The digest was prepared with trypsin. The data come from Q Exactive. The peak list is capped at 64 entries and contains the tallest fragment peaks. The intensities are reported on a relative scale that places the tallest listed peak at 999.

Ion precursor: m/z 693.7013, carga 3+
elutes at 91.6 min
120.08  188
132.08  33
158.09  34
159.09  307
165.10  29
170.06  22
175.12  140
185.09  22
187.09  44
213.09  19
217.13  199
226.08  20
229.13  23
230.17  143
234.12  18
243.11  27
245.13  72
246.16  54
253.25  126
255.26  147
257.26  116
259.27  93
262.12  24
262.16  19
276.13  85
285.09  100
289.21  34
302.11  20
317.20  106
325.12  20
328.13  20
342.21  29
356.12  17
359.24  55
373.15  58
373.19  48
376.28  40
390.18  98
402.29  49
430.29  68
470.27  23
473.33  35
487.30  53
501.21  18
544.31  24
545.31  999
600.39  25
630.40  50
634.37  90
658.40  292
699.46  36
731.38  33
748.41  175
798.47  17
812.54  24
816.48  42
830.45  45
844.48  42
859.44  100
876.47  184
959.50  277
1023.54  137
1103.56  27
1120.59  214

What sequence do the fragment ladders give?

Charge 3+ and m/z 693.7013 put the neutral mass of the precursor at 2078.082 Da.

y ladder, read from the C-terminal end, beginning with water plus a proton (19.018):
y1 175.12: +156.10 = R
y2 246.16: +71.04 = A
y3 359.24: +113.08 = L/I
y4 487.30: +128.06 = Q
y5 634.37: +147.07 = F
y6 748.41: +114.04 = N
y7 876.47: +128.06 = Q
y8 1023.54: +147.07 = F
y9 1120.59: +97.05 = P
From the last y ion up to MH+: 958.50 = unidentified residues

b fragments, read from the N-terminus, starting with one proton (1.007):
b1 317.20: +316.19 = S with the terminal +229.16
b2 430.29: +113.09 = L/I
b3 545.31: +115.02 = D
b4 658.40: +113.09 = L/I
b5 844.48: +186.08 = W
b6 959.50: +115.02 = D

So the match is [+229.1629]-SLDLWDPFQNFQLAR, and its mass works out to 2078.079 Da. These steps cannot tell L from I.

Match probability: 0.99
Fragment assignments:
  545.31 b3+
  159.09 Imm-W
  658.40 b4+
  959.50 b6+
  1120.59 y9+
  217.13 PF-CO internal
  120.08 Imm-F
  876.47 y7+
  748.41 y6+
  230.17 cleaved tag
  175.12 y1+
  1023.54 y8+
  317.20 b1+
  859.44 y7-NH3+
  390.18 FQN internal
  634.37 y5+
  276.13 FQ internal
  245.13 PF internal
  430.29 b2+
  359.24 y3+
  246.16 y2+
  487.30 y4+
  630.40 a4+
  402.29 a2+
  373.19 PFQ internal
  816.48 a5+
  844.48 b5+
  289.21 a1+
  158.09 y1-NH3+
  731.38 y6-NH3+
  342.21 y3-NH3+
  243.11 QN internal
  1103.56 y9-NH3+
  262.12 NF internal
  470.27 y4-NH3+
  229.13 y2-NH3+
  185.09 DP-CO internal
  302.11 WD internal
  213.09 DP internal
  234.12 NF-CO internal